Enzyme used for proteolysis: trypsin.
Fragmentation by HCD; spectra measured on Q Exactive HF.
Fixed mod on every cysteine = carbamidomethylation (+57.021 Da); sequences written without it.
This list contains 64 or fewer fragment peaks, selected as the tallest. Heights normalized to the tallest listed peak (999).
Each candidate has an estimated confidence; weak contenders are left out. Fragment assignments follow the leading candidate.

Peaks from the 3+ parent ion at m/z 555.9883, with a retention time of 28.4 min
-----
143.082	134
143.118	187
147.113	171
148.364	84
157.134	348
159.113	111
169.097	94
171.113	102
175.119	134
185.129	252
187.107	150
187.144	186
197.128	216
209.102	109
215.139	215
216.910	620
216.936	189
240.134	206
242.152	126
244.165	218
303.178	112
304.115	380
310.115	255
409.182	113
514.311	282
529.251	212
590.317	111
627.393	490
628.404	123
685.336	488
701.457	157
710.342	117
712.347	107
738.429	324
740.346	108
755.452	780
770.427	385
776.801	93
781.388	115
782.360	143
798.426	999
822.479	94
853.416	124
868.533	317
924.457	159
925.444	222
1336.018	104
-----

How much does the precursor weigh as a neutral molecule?
That works out to 1664.943 Da: (m/z − 1.00728) × 3.

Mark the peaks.
mz,ion
147.113,y1+ +K
244.165,y2+ +P
514.311,y4+ +NR
627.393,y5+ +L
755.452,y6+ +Q
868.533,y7+ +I
529.251,b5+
685.336,b7+ +VG
798.426,b8+ +L
738.429,y6-NH3+
781.388,b8-NH3+
770.427,a8+
143.118,int(GL-CO)
171.113,int(GL)
242.152,int(IQ)

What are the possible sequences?
GRNSNVGLIQLNRPK (0.99)

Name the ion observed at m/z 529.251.
Identity of m/z 529.251: b5+ - the first 5 residues (GRNSN), charge 1+.